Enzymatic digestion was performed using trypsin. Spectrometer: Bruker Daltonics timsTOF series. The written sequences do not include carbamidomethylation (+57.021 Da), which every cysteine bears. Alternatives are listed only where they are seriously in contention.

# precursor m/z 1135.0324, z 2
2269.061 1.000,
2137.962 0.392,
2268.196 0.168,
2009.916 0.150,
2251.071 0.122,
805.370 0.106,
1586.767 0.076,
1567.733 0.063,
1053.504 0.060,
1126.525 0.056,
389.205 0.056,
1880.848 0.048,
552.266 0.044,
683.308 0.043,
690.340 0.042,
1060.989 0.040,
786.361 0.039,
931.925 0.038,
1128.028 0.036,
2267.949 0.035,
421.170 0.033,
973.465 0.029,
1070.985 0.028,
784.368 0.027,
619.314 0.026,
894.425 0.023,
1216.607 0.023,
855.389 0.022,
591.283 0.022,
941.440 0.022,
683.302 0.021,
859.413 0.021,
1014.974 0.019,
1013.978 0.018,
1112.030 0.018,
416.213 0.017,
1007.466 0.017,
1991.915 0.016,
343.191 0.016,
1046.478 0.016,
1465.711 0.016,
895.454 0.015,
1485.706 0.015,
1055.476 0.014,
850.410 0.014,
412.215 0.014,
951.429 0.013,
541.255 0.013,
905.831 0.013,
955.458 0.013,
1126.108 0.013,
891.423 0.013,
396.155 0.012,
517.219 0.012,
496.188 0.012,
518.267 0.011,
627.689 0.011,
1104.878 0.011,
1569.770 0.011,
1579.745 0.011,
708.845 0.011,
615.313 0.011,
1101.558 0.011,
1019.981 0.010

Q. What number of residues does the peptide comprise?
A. The peptide has 21 residues.

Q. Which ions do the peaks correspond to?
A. 389.205 -> y3 +EQL, 552.266 -> y4 +Y, 683.308 -> y5 +M, 784.368 -> y6 +T, 855.389 -> y7 +A, 1053.504 -> y9 +PT, 1579.745 -> y14, 518.267 -> b5, 619.314 -> b6 +T, 690.340 -> b7 +A, 805.370 -> b8 +D, 973.465 -> b10 +PA, 1101.558 -> b11 +K, 1216.607 -> b12 +D, 1485.706 -> b15 +PTA, 1586.767 -> b16 +T, 859.413 -> b17^2 +M, 1880.848 -> b18 +Y, 2009.916 -> b19 +E, 2137.962 -> b20 +Q, 941.440 -> y17-NH3^2, 955.458 -> b10-H2O, 1569.770 -> b16-NH3, 850.410 -> b17-H2O^2, 931.925 -> b18-H2O^2, 1991.915 -> b19-H2O, 1060.989 -> b20-NH3^2, 1126.525 -> precursor-NH3^2, 2269.061 -> precursor, 421.170 -> int. YEQ

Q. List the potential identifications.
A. VDGVFTADPAKDPTATMYEQL [very high]